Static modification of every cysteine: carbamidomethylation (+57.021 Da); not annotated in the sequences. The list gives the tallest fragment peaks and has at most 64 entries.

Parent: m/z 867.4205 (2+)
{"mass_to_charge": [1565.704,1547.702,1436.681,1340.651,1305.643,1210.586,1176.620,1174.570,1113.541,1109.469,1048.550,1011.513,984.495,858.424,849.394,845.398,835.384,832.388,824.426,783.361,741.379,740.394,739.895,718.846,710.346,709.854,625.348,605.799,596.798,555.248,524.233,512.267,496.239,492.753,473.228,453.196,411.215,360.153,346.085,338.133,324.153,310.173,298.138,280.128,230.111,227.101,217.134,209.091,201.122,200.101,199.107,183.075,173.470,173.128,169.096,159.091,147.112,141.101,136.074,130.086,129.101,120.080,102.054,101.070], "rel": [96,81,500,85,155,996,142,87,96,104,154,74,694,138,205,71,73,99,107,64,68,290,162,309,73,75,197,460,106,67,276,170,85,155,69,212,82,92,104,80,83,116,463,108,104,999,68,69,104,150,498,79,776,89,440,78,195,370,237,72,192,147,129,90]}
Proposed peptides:
1. APEPEPEPFDITTYK, 99%
Explained intensity: 69% | Precursor neutral mass: 1732.826 Da
Marked peaks:
102.05 imm(E)
120.08 imm(F)
129.10 y(1)-H2O
130.09 y(1)-NH3
136.07 imm(Y)
141.10 a(2)
147.11 y(1)
169.10 b(2)
199.11 int. PE-CO
209.09 int. PE-H2O
227.10 int. PE
280.13 b(3)-H2O
298.14 b(3)
310.17 y(2)
324.15 int. PEP
360.15 int. PFD
411.22 y(3)
453.20 int. PEPE
492.75 y(8)^2
496.24 a(5)
512.27 y(4)
524.23 b(5)
596.80 y(10)-H2O^2
605.80 y(10)^2
625.35 y(5)
718.85 y(12)^2
783.36 y(13)^2
984.50 y(8)
1109.47 b(10)
1113.54 y(9)
1210.59 y(10)
1436.68 y(12)
1547.70 y(13)-H2O

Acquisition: The biological material was derived from Labeo rohita. The sample: material: intestine tissue; treatment: vehicle (PBS injection); time: 48 hours post infection. Protease used: trypsin. Instrument and fragmentation method: Orbitrap Fusion, HCD.